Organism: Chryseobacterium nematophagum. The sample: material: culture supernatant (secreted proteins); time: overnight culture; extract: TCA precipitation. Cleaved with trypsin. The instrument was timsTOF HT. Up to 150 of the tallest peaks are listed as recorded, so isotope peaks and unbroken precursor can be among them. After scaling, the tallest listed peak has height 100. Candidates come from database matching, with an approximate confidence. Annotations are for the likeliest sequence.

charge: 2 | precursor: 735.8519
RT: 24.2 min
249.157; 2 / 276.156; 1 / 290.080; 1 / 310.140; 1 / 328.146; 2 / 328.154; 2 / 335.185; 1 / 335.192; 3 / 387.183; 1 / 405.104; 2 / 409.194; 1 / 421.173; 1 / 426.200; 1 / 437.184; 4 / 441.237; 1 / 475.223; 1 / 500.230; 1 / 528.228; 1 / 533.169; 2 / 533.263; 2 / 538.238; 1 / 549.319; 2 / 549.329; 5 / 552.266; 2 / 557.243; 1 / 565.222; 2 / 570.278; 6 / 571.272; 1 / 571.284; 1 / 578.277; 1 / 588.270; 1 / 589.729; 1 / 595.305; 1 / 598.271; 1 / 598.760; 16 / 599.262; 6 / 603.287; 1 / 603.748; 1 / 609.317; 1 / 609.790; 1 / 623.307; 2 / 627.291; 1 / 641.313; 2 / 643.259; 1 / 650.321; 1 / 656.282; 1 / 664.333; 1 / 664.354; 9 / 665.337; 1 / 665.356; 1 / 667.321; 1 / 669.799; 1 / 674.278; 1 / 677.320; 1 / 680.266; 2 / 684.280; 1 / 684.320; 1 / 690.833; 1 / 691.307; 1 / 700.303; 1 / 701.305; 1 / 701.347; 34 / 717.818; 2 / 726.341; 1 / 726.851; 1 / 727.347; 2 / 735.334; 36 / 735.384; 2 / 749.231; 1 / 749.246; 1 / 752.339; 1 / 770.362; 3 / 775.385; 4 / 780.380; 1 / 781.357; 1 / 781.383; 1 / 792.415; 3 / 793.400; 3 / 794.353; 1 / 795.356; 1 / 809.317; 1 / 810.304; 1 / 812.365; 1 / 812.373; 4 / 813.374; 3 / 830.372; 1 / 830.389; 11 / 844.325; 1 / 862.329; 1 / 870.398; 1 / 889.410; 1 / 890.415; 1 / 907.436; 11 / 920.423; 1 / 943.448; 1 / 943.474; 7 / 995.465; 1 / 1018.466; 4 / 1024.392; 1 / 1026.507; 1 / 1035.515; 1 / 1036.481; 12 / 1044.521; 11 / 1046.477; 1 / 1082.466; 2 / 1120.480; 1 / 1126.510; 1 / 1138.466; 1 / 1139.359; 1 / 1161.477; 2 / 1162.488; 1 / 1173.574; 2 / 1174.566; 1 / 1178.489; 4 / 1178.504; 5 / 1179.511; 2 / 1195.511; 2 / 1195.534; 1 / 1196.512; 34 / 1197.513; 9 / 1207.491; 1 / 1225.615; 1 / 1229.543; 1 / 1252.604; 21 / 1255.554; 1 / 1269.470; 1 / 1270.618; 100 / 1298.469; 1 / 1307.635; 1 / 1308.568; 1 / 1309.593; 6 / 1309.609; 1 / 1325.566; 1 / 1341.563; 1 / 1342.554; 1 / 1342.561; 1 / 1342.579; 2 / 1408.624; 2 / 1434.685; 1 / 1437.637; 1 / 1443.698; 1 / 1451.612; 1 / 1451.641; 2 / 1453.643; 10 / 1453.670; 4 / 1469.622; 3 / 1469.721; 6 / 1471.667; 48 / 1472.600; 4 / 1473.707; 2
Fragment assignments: 276.156 y2+, 533.263 y4+, 701.347 y6+, 830.389 y7+, 943.474 y8+, 1044.521 y9+, 1173.574 y10+, 1270.618 y11+, 528.228 b5+, 641.313 b6+, 770.362 b7+, 1195.534 b11+, 387.183 y3-H2O+, 684.320 y6-NH3+, 812.373 y7-H2O+, 1026.507 y9-H2O+, 578.277 y10-H2O++, 1252.604 y11-H2O+, 627.291 y11-NH3++, 623.307 b6-H2O+, 752.339 b7-H2O+, 920.423 b9-H2O+, 1178.504 b11-NH3+, 727.347 prec-NH3++, 426.200 internal EPAQ, 441.237 internal PETL, 570.278 internal PETLE, 571.284 internal PETLE iso1, 813.374 y7-H2O+ iso1, 1179.511 b11-NH3+ iso1
Hits:
1) AEPETLEPAQEEK	99%
PTMs: none
Formula: C62H99N15O26
Share of listed intensity explained: 39%
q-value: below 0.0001
Observed mass: 1469.689 Da
Order not shown by the fragments: A1-E2, P8-A9, Q10-E11, E12-K13